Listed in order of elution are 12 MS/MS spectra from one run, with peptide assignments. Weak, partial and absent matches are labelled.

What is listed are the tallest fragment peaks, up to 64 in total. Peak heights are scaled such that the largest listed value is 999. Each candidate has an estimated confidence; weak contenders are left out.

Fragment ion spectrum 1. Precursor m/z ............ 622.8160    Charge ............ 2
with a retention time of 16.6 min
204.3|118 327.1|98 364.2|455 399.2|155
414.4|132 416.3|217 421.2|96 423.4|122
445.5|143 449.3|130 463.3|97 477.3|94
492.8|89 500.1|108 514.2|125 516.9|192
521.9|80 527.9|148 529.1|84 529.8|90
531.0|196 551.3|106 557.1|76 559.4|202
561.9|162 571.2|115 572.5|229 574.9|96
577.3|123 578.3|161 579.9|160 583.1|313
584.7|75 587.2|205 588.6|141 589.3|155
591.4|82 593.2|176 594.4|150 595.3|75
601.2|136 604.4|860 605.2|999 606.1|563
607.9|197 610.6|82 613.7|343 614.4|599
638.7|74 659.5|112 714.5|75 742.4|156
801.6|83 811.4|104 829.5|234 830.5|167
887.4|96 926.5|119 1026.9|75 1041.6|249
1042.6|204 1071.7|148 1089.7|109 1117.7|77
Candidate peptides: no peptide assigned

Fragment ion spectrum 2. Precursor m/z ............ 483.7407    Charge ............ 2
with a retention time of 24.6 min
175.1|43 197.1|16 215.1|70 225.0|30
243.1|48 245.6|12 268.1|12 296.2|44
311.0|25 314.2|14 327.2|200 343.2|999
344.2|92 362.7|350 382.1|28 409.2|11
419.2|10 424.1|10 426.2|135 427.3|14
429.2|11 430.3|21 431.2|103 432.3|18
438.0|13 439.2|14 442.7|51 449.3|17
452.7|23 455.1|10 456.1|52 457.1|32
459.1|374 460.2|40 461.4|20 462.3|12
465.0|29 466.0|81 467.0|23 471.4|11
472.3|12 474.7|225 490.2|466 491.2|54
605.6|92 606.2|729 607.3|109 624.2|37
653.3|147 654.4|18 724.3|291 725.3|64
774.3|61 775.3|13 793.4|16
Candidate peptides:
1. EIAYM[+15.9949]PAR, 95%
Calculated mass: 965.4641 Da; Mass error: +2.9 ppm; Backbone bonds with an ion: 5 of 7
Interpreted peaks: 175.1 -> y1; 215.1 -> a2; 225.0 -> b2-H2O; 243.1 -> b2; 296.2 -> b3-H2O; 327.2 -> y5(2+); 343.2 -> y3; 362.7 -> y6(2+); 459.1 -> b4-H2O; 460.2 -> b4-H2O isotope; 474.7 -> precursor-H2O(2+); 490.2 -> y4; 491.2 -> y4 isotope; 606.2 -> b5-H2O; 607.3 -> b5-H2O isotope; 624.2 -> b5; 653.3 -> y5; 654.4 -> y5 isotope; 724.3 -> y6; 725.3 -> y6 isotope; 774.3 -> b7-H2O; 775.3 -> b7-H2O isotope

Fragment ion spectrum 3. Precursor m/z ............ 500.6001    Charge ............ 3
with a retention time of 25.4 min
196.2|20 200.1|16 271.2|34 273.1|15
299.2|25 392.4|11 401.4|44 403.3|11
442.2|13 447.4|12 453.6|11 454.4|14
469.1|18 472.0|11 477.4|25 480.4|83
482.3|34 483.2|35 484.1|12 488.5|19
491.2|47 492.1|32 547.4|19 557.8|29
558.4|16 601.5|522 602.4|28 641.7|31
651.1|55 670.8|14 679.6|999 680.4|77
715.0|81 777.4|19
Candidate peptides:
1. AAGVSSVEVERPGNK, 90%
Calculated mass: 1498.7740 Da; Mass error: +3.0 ppm; Backbone bonds with an ion: 5 of 14
Interpreted peaks: 271.2 -> a4; 299.2 -> b4; 557.8 -> y10(2+); 601.5 -> y11(2+); 651.1 -> y12(2+); 679.6 -> y13(2+); 715.0 -> y14(2+)

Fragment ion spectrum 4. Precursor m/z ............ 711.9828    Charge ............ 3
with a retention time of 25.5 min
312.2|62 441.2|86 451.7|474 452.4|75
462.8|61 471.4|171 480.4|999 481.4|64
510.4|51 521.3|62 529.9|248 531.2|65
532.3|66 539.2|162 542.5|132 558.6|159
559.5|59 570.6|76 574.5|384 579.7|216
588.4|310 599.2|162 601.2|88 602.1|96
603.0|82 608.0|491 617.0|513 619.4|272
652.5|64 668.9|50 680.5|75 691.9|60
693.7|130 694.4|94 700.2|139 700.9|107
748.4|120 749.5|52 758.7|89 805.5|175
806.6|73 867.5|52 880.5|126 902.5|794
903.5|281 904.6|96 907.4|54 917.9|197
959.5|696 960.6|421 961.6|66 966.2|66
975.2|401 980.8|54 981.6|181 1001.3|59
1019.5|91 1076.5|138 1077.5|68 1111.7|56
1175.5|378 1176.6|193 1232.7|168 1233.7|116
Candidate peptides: no reliable match

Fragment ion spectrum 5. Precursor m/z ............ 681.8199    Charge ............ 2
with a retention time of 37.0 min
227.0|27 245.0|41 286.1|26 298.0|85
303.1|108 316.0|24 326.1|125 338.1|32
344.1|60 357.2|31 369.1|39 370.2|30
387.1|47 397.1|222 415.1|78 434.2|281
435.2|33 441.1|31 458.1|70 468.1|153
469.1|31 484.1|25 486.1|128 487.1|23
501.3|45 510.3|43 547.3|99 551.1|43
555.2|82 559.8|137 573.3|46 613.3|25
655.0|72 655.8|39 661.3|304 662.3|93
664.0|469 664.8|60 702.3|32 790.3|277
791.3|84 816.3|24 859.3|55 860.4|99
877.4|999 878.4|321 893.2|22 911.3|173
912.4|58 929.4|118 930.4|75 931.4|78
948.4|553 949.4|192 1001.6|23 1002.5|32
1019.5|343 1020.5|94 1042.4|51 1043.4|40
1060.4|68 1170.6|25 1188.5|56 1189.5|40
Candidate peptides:
1. EDVAASENLMQR, 99%
Calculated mass: 1361.6245 Da; Mass error: +0.5 ppm; Backbone bonds with an ion: 10 of 11
Interpreted peaks: 227.0 -> b2-H2O; 245.0 -> b2; 286.1 -> y2-NH3; 303.1 -> y2; 316.0 -> a3; 326.1 -> b3-H2O; 344.1 -> b3; 387.1 -> a4; 397.1 -> b4-H2O; 415.1 -> b4; 434.2 -> y3; 435.2 -> y3 isotope; 458.1 -> a5; 468.1 -> b5-H2O; 469.1 -> b5-H2O isotope; 486.1 -> b5; 487.1 -> b5 isotope; 510.3 -> y9(2+); 547.3 -> y4; 555.2 -> b6-H2O; 559.8 -> y10(2+); 573.3 -> b6; 661.3 -> y5; 662.3 -> y5 isotope; 702.3 -> b7; 790.3 -> y6; 791.3 -> y6 isotope; 816.3 -> b8; 859.3 -> y7-H2O; 860.4 -> y7-NH3; 877.4 -> y7; 878.4 -> y7 isotope; 911.3 -> b9-H2O; 929.4 -> b9; 931.4 -> y8-NH3; 948.4 -> y8; 949.4 -> y8 isotope; 1002.5 -> y9-NH3; 1019.5 -> y9; 1020.5 -> y9 isotope; 1042.4 -> b10-H2O; 1060.4 -> b10; 1170.6 -> b11-H2O; 1188.5 -> b11; 1189.5 -> b11 isotope

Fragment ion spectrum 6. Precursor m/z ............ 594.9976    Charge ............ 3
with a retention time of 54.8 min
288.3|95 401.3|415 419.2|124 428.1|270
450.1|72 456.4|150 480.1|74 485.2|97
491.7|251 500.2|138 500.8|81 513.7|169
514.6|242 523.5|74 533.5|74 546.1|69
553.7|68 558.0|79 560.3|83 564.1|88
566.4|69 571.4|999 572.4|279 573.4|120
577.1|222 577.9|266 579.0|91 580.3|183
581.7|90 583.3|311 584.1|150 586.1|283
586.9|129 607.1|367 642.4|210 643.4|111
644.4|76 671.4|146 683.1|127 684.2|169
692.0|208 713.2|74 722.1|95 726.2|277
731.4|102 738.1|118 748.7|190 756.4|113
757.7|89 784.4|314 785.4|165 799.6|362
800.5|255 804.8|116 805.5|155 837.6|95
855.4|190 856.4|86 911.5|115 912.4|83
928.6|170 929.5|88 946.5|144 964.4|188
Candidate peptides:
1. KQLDEGLAGDNAGLLLR, 99%
Calculated mass: 1781.9636 Da; Mass error: +4.2 ppm; Backbone bonds with an ion: 8 of 16
Interpreted peaks: 288.3 -> y2; 401.3 -> y3; 485.2 -> b4; 571.4 -> y5; 572.4 -> y5 isotope; 607.1 -> b12(2+); 642.4 -> y6; 643.4 -> y6 isotope; 671.4 -> b6; 692.0 -> b14(2+); 756.4 -> y7 or a7; 784.4 -> b7; 785.4 -> b7 isotope; 855.4 -> b8; 856.4 -> b8 isotope; 928.6 -> y9; 929.5 -> y9 isotope

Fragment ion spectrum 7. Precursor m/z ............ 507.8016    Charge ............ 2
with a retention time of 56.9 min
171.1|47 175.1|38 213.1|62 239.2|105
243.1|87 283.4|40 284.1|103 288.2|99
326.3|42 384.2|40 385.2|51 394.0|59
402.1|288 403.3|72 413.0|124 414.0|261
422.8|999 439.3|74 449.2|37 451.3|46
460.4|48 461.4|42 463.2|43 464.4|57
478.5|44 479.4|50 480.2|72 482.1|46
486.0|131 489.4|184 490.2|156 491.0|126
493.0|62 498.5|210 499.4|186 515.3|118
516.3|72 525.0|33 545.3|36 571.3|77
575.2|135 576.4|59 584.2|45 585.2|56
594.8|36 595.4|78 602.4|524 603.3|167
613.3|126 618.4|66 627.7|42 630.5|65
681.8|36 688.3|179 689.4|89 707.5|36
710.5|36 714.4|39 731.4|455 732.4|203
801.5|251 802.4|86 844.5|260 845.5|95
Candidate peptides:
1. GIIESLNLR, 99%
Calculated mass: 1013.5869 Da; Mass error: +1.7 ppm; Backbone bonds with an ion: 7 of 8
Interpreted peaks: 171.1 -> b2; 175.1 -> y1; 284.1 -> b3; 288.2 -> y2; 384.2 -> y3-H2O; 402.1 -> y3; 403.3 -> y3 isotope; 422.8 -> y7(2+); 482.1 -> b5-H2O; 515.3 -> y4; 595.4 -> b6-H2O; 602.4 -> y5; 603.3 -> y5 isotope; 613.3 -> b6; 731.4 -> y6; 732.4 -> y6 isotope; 844.5 -> y7; 845.5 -> y7 isotope

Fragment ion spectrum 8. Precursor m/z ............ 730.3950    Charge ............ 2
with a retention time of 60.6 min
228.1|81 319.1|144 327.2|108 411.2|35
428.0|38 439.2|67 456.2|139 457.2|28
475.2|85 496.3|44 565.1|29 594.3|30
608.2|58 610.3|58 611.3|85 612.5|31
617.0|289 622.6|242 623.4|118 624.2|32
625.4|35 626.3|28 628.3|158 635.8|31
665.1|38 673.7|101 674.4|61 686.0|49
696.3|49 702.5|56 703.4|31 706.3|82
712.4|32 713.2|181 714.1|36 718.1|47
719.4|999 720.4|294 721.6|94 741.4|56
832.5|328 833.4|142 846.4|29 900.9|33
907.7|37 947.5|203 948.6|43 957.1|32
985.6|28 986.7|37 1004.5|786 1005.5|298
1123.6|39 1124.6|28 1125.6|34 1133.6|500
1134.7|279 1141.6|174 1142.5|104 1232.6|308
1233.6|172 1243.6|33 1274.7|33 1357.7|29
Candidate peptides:
1. INVEGDLPFGVTAK, 99%
Calculated mass: 1458.7718 Da; Mass error: +2.5 ppm; Backbone bonds with an ion: 9 of 13
Interpreted peaks: 228.1 -> b2; 319.1 -> y3; 327.2 -> b3; 439.2 -> b4-NH3; 456.2 -> b4; 475.2 -> y5; 496.3 -> b5-NH3; 610.3 -> b6-H2O; 611.3 -> b6-NH3; 612.5 -> b6-NH3 isotope; 617.0 -> y12(2+); 628.3 -> b6; 673.7 -> y13(2+); 719.4 -> y7; 720.4 -> y7 isotope; 741.4 -> b7; 832.5 -> y8; 833.4 -> y8 isotope; 947.5 -> y9; 948.6 -> y9 isotope; 1004.5 -> y10; 1005.5 -> y10 isotope; 1123.6 -> b11-H2O; 1133.6 -> y11; 1134.7 -> y11 isotope; 1141.6 -> b11; 1142.5 -> b11 isotope; 1232.6 -> y12; 1233.6 -> y12 isotope

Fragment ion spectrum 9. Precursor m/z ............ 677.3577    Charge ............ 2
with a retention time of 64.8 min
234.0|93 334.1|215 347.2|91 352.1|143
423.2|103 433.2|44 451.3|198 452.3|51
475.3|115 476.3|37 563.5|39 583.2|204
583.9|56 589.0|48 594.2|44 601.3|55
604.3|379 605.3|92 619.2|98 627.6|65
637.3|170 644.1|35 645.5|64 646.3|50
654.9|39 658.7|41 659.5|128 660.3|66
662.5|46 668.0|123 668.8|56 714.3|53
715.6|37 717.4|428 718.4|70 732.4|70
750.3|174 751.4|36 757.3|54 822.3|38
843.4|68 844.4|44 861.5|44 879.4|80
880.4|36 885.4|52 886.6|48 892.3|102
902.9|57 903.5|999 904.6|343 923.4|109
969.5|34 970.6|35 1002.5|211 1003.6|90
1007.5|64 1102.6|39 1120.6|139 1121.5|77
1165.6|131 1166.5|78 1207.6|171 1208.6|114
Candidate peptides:
1. STYVWLEQLSK, 99%
Calculated mass: 1352.6976 Da; Mass error: +2.4 ppm; Backbone bonds with an ion: 9 of 10
Interpreted peaks: 234.0 -> y2; 334.1 -> b3-H2O; 347.2 -> y3; 352.1 -> b3; 423.2 -> a4; 433.2 -> b4-H2O; 451.3 -> b4; 475.3 -> y4; 476.3 -> y4 isotope; 583.2 -> y9(2+); 604.3 -> y5; 605.3 -> y5 isotope; 619.2 -> b5-H2O; 637.3 -> b5; 717.4 -> y6; 718.4 -> y6 isotope; 732.4 -> b6-H2O; 750.3 -> b6; 751.4 -> b6 isotope; 861.5 -> b7-H2O; 879.4 -> b7; 880.4 -> b7 isotope; 885.4 -> y7-H2O; 903.5 -> y7; 904.6 -> y7 isotope; 1002.5 -> y8; 1003.6 -> y8 isotope; 1007.5 -> b8; 1102.6 -> b9-H2O; 1120.6 -> b9; 1121.5 -> b9 isotope; 1165.6 -> y9; 1166.5 -> y9 isotope; 1207.6 -> b10; 1208.6 -> b10 isotope

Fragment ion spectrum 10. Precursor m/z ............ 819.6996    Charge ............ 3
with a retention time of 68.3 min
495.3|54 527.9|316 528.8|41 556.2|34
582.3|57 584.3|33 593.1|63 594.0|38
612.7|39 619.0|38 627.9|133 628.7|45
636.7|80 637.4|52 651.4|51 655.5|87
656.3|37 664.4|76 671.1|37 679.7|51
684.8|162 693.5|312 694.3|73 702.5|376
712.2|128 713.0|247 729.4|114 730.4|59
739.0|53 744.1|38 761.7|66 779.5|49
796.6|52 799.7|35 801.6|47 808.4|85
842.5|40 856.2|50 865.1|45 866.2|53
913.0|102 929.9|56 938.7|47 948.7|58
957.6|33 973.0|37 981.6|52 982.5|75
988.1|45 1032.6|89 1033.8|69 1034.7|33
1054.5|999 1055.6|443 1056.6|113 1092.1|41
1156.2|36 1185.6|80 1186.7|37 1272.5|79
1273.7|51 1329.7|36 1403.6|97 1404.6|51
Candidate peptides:
1. GHNNVQGASDFGSMPNVYSGYQK, 60%
Interpreted peaks: 495.3 -> y4; 582.3 -> y5; 636.7 -> b13(2+); 637.4 -> y11(2+); 1092.1 -> b21(2+); 1156.2 -> b22(2+)

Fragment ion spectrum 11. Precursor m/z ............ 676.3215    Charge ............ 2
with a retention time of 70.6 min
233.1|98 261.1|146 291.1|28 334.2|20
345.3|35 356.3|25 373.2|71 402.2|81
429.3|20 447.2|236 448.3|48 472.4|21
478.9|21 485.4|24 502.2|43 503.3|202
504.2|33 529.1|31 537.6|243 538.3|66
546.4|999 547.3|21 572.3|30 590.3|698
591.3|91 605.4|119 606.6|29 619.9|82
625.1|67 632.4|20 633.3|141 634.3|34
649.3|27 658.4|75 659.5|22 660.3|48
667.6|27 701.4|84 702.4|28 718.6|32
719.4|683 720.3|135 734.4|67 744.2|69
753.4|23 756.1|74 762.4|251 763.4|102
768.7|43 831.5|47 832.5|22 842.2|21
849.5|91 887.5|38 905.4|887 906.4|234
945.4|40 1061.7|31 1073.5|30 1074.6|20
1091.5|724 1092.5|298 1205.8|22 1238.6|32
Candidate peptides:
1. LFWWESPDGSK, 99%
Calculated mass: 1350.6245 Da; Mass error: +3.0 ppm; Backbone bonds with an ion: 7 of 10
Interpreted peaks: 233.1 -> a2; 261.1 -> b2; 291.1 -> y3; 429.3 -> b3-H2O; 447.2 -> b3; 448.3 -> b3 isotope; 503.3 -> y5; 504.2 -> y5 isotope; 546.4 -> y9(2+); 572.3 -> y6-H2O; 590.3 -> y6; 591.3 -> y6 isotope; 605.4 -> a4; 619.9 -> y10(2+); 633.3 -> b4; 634.3 -> b4 isotope; 701.4 -> y7-H2O; 719.4 -> y7; 720.3 -> y7 isotope; 734.4 -> a5; 762.4 -> b5; 763.4 -> b5 isotope; 831.5 -> b6-H2O; 832.5 -> b6-H2O isotope; 849.5 -> b6; 905.4 -> y8; 906.4 -> y8 isotope; 1073.5 -> y9-H2O; 1074.6 -> y9-H2O isotope; 1091.5 -> y9; 1092.5 -> y9 isotope; 1238.6 -> y10

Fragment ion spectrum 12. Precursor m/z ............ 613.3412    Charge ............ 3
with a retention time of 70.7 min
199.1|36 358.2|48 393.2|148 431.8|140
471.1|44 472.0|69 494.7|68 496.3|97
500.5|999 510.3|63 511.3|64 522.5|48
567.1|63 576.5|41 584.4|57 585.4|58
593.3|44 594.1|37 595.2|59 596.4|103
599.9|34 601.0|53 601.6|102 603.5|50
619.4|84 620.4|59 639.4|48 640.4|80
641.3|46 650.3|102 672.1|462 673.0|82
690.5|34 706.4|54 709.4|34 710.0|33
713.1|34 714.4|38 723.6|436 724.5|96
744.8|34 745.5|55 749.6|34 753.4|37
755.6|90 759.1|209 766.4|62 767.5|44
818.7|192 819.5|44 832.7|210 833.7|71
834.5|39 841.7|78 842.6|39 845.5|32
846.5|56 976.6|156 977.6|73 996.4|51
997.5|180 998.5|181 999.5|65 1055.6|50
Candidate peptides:
1. [-17.0265]-QIDRPIRPLFPEAFR, 98%
Calculated mass: 1836.9999 Da; Mass error: +1.0 ppm; Backbone bonds with an ion: 11 of 14
Interpreted peaks: 393.2 -> y3; 431.8 -> b7(2+); 496.3 -> b4; 500.5 -> y12(3+); 522.5 -> y4; 593.3 -> b5; 601.6 -> b10-H2O(2+); 619.4 -> y5; 650.3 -> b11-NH3(2+) or b11-H2O(2+); 672.1 -> y11(2+); 706.4 -> b6; 723.6 -> b12(2+); 759.1 -> b13(2+); 766.4 -> y6; 832.7 -> b14(2+); 976.6 -> y8; 977.6 -> y8 isotope

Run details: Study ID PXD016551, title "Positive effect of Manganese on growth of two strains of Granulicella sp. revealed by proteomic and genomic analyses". The sample is from Granulicella sp. Experimental condition: strain: 5B5; genome: CP046444; material: cells (cytosolic protein extract); time: day 4 of growth; medium: PSYL5 medium. Proteolysis was carried out with trypsin. The instrument in this experiment was LTQ Orbitrap Velos; ions were fragmented by CID. Fragment masses are of low resolution, good to about 0.5 m/z.